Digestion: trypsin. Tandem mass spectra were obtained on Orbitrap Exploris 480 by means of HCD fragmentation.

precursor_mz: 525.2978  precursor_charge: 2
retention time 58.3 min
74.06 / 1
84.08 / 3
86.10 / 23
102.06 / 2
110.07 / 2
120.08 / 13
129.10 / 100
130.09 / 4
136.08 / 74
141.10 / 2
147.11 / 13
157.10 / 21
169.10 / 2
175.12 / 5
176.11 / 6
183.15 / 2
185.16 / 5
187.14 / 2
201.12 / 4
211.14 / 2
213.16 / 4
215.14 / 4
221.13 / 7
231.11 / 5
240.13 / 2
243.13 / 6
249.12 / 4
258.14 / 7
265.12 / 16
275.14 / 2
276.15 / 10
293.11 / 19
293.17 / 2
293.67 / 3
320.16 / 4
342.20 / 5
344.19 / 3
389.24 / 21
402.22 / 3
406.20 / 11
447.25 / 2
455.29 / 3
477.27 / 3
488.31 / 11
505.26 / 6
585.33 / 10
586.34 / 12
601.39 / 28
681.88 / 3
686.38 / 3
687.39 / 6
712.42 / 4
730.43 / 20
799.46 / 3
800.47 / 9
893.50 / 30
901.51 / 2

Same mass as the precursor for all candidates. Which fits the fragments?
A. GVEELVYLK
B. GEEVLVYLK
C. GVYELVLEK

It's C: GVYELVLEK. Tally of matched b and y ions: 4 for A, 1 for B and 10 for C.

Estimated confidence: near certain
Peak annotations:
ion	m/z
y1+	147.11
y2+	276.15
y3+	389.24
y4+	488.31
y5+	601.39
y6+	730.43
y7+	893.50
y7++	447.25
b2+	157.10
b3+	320.16
y1-NH3+	130.09
y2-H2O+	258.14
y6-H2O+	712.42
a2+	129.10
internal LV-CO	185.16
internal LV	213.16
internal EL-CO	215.14
internal EL	243.13
internal YE-CO	265.12
internal YE	293.11
internal ELV	342.20
internal YEL	406.20
internal ELVL	455.29
internal VYEL	505.26
imm(K-NH3)	84.08
imm(L/I)	86.10
imm(E)	102.06
imm(Y)	136.08